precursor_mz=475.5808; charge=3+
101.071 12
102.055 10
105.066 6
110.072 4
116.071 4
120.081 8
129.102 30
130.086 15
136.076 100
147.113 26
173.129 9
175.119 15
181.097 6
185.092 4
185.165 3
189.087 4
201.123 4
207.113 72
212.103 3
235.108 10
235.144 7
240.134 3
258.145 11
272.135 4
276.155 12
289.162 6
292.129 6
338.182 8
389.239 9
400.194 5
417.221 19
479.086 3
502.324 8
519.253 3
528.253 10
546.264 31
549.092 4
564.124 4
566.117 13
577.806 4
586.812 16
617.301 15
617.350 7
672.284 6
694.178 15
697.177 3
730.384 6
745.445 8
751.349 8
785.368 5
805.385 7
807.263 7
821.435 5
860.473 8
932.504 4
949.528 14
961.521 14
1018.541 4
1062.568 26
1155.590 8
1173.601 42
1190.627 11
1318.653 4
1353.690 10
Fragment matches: y1 = 147.113 | y2 = 276.155 | y3 = 389.239 | y4 = 502.324 | y5 = 617.350 | y6 = 745.445 | y7 = 860.473 | y8 = 961.521 | y9 = 1062.568 | y10 = 1190.627 | y11 = 1353.690 | b2 = 235.108 | y1-H2O = 129.102 | y1-NH3 = 130.086 | y2-H2O = 258.145 | y10-NH3 = 1173.601 | y10-H2O++ = 586.812 | a2 = 207.113 | YQ internal = 292.129 | Imm-Q = 101.071 | Imm-E = 102.055 | Imm-Y = 136.076
Hits:
  AYQTTDKDILEK, near certain
Formula: C62H101N15O23 | Calculated monoisotopic mass: 1423.7195 Da | Precursor error: +0.8 ppm | Matched intensity: 60% | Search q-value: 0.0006 | Order taken from the database: none

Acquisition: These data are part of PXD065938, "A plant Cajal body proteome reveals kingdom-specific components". This sample is of Nicotiana benthamiana origin. Sample details: material: leaf; extract: streptavidin-enriched biotinylated proteins; treatment: biotin labelling; method: Q Exactive HF, top7; pooled peak list. The proteins had been digested by trypsin. Processing: isotope clusters collapsed and converted to charge 1; other peaks left as measured.